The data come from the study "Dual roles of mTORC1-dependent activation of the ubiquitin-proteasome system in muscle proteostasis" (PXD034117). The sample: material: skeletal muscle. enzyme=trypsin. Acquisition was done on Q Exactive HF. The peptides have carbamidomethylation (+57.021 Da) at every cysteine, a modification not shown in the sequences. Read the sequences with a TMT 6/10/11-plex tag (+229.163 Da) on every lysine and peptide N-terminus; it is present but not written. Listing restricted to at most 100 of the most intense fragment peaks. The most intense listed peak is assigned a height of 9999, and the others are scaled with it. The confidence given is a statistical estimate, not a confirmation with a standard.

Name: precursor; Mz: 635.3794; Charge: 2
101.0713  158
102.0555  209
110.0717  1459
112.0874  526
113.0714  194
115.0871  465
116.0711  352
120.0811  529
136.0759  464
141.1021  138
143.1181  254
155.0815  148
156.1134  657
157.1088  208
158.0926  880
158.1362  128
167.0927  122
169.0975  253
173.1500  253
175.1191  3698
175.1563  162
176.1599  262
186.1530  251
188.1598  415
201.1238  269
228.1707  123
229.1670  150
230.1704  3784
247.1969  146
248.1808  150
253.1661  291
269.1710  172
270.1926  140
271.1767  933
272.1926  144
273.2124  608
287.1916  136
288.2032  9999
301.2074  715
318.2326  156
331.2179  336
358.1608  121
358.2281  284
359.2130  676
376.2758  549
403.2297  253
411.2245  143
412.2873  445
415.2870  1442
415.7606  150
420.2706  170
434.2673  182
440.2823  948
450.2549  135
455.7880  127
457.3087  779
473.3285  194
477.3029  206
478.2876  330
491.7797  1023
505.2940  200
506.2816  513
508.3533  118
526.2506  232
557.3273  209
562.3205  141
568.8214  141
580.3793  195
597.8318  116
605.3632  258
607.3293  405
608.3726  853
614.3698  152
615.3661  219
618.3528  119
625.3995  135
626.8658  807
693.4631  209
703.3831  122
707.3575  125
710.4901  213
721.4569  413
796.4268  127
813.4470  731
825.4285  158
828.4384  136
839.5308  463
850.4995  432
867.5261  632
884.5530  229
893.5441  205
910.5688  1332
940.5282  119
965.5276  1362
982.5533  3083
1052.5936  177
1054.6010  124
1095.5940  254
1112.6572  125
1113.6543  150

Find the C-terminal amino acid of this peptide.
Residue: arginine (R).

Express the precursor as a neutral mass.
Result 1268.744 Da; calc: (m/z − 1.00728) × 2.

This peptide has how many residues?
Number of residues: 9.

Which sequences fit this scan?
ARPALEDLR
Est. probability: 99%
Not ruled out: none found

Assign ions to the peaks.
imm(E) at 102.0555 | imm(R-NH3) at 112.0874 | internal PA-CO at 141.1021 | y1-H2O at 157.1088 | y1-NH3 at 158.0926 | internal PA at 169.0975 | y1 at 175.1191 | intact tag at 230.1704 | y2-H2O at 270.1926 | y2-NH3 at 271.1767 | a1 at 273.2124 | y2 at 288.2032 | b1 at 301.2074 | internal LED at 358.1608 | y3 at 403.2297 | internal PALE at 411.2245 | b6^2+ at 434.2673 | b2-NH3 at 440.2823 | b2 at 457.3087 | b7^2+ at 491.7797 | internal PALED at 526.2506 | b4-NH3 at 608.3726 | b4 at 625.3995 | parent-NH3^2+ at 626.8658 | b5-NH3 at 721.4569 | y7-NH3 at 796.4268 | y7 at 813.4470 | a6 at 839.5308 | b6-NH3 at 850.4995 | b6 at 867.5261 | b7-NH3 at 965.5276 | b7 at 982.5533

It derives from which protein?
Apolipoprotein A-I (Apoa1, Q00623), residues 228 to 236.

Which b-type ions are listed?
b1, b2, b4, b6 and b7.